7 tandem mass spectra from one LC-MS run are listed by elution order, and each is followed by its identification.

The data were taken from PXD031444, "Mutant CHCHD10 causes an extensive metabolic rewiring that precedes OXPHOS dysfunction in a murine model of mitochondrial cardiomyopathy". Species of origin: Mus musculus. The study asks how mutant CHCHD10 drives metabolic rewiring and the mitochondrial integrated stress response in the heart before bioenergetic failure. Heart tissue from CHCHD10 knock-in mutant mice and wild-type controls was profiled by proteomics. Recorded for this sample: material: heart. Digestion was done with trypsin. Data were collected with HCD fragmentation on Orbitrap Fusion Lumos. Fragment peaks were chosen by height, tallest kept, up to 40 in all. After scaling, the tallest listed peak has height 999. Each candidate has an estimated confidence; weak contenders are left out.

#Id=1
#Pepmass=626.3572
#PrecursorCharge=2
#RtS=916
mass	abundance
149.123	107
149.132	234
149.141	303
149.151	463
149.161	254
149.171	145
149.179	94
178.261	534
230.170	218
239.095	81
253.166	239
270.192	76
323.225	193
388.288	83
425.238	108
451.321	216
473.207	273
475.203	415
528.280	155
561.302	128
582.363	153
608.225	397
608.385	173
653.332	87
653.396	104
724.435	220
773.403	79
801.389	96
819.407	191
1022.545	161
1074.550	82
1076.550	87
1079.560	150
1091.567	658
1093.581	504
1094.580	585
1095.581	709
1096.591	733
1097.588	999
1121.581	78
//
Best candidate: (ac)-WVSLAAMK(tmtpro) - good, 90%
Organism: Mus musculus | Stretches of unproven order: W1-L4
Ions assigned: 724.435 = y4+, 451.321 = y1+, 528.280 = b4+, 582.363 = y2+, 653.396 = y3+, 801.389 = b7+, 773.403 = a7+

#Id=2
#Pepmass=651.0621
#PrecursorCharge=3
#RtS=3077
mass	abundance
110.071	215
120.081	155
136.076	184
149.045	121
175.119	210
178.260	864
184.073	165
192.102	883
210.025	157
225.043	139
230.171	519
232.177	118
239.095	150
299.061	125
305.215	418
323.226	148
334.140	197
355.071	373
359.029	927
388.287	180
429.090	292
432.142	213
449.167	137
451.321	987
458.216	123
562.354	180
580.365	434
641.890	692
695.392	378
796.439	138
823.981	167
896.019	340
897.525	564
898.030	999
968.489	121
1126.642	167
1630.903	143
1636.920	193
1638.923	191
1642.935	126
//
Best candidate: (tmtpro)-SELTGK(tmtpro)FEK(tmtpro) - good, 90%
Organism: Mus musculus | Stretches of unproven order: S1-F7
Ions assigned: 451.321 = y1+, 580.365 = y2+, 305.215 = whole tag, 562.354 = y2-H2O+, 120.081 = immonium F

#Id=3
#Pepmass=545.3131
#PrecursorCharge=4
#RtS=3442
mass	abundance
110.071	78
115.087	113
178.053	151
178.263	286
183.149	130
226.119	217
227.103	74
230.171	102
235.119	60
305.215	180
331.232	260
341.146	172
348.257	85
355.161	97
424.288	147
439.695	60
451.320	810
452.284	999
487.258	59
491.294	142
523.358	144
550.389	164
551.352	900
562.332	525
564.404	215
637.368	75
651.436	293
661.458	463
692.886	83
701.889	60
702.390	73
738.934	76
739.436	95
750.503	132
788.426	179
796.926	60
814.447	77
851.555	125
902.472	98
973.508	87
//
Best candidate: (tmtpro)-FVPQEMGPHTVTVK(tmtpro) - firm, 99%
Organism: Mus musculus | Stretches of unproven order: P3-Q4, M6-H9
Ions assigned: 452.284 = b1+, 551.352 = b2+, 451.320 = y1+, 651.436 = y3+, 226.119 = internal-PQ, 305.215 = whole tag, 550.389 = y2+, 424.288 = a1+, 523.358 = a2+, 750.503 = y4+, 851.555 = y5+, 355.161 = internal-PQE, 692.886 = y10-H2O++, 110.071 = immonium H, 814.447 = y12++, 637.368 = y9++, 702.390 = y10++ iso1, 701.889 = y10++, 235.119 = internal-PH

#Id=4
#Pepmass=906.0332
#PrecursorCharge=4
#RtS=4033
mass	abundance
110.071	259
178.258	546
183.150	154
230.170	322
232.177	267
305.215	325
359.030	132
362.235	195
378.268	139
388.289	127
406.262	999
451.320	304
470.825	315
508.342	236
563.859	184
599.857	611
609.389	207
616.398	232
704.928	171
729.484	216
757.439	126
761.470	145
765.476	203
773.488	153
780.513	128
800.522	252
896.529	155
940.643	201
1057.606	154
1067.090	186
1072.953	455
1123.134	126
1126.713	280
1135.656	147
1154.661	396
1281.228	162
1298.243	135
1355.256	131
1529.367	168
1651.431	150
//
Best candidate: (tmtpro)-TPILAINPIDRPGEPENLHIADK(tmtpro)GK(tmtpro) - good, 90%
Organism: Mus musculus | Stretches of unproven order: P2-I3, I6-E14, P15-L18, H19-I20, A21-D22
Ions assigned: 406.262 = b1+, 305.215 = whole tag, 470.825 = y3++, 451.320 = y1+, 1126.713 = y5+, 110.071 = immonium H, 800.522 = b5+, 508.342 = y2+, 616.398 = b3+, 729.484 = b4+, 940.643 = y3+, 563.859 = y5++, 896.529 = b14++, 1057.606 = b24+++, 378.268 = a1+, 1123.134 = b18++

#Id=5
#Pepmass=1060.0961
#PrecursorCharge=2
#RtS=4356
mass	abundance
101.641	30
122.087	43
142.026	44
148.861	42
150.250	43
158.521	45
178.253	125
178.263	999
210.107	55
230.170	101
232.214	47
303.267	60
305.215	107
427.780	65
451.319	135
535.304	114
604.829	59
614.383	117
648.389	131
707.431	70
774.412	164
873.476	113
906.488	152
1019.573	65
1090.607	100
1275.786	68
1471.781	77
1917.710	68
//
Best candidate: (tmtpro)-TELSNGLAGVVC(cam)YK(tmtpro) - firm, 99%
Organism: Mus musculus | Stretches of unproven order: T1-E2, S4-G6, G9-V10
Ions assigned: 774.412 = y3+, 906.488 = b6+, 451.319 = y1+, 648.389 = b3+, 614.383 = y2+, 535.304 = b2+, 873.476 = y4+, 305.215 = whole tag, 1090.607 = b8+, 1471.781 = y11+, 1019.573 = b7+

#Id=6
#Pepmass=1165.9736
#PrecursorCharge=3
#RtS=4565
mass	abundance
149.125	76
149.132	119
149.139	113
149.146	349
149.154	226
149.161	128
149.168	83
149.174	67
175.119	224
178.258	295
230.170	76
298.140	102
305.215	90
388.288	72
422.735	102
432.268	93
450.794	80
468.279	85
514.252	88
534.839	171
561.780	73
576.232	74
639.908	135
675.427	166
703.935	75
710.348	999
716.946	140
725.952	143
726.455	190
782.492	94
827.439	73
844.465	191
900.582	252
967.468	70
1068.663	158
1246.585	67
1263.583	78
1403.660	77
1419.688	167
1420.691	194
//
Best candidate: (tmtpro)-YK(tmtpro)PAPLATLPSTLDPAEYDVSPETRR - good, 90%
Organism: Mus musculus | Stretches of unproven order: P3-A4, P5-L6, P10-D14, P15-E17, Y18-D19, V20-E23, T24-R25
Ions assigned: 710.348 = y12++, 900.582 = b2+, 175.119 = y1+, 1420.691 = y12+ iso1, 844.465 = y7+, 726.455 = b8++ iso1, 534.839 = b4++, 1419.688 = y12+, 675.427 = b7++, 1068.663 = b4+, 725.952 = b8++, 716.946 = b8-H2O++, 639.908 = b6++, 422.735 = y7++, 298.140 = internal-PAE, 782.492 = b9++, 432.268 = y3+, 305.215 = whole tag, 514.252 = internal-PSTLD, 468.279 = b1+, 450.794 = b2++, 576.232 = internal-PAEYD, 561.780 = y9++, 827.439 = y7-NH3+

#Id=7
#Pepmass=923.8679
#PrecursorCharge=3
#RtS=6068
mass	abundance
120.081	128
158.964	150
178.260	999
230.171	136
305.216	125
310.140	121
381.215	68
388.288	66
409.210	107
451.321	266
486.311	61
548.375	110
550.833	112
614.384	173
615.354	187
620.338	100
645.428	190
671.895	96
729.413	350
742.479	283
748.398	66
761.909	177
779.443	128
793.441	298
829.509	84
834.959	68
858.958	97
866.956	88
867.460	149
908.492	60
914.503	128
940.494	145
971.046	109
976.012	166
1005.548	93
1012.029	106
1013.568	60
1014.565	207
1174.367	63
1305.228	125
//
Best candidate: (tmtpro)-WEQPLTALREELGISPPPK(tmtpro) - good, 90%
Organism: Mus musculus | Stretches of unproven order: W1-E2, P4-G13
Ions assigned: 742.479 = y4+, 451.321 = y1+, 1014.565 = b15++, 645.428 = y3+, 914.503 = b13++, 305.216 = whole tag, 548.375 = y2+, 971.046 = b14++, 620.338 = b2+, 1005.548 = b15-H2O++, 829.509 = y5+, 748.398 = b3+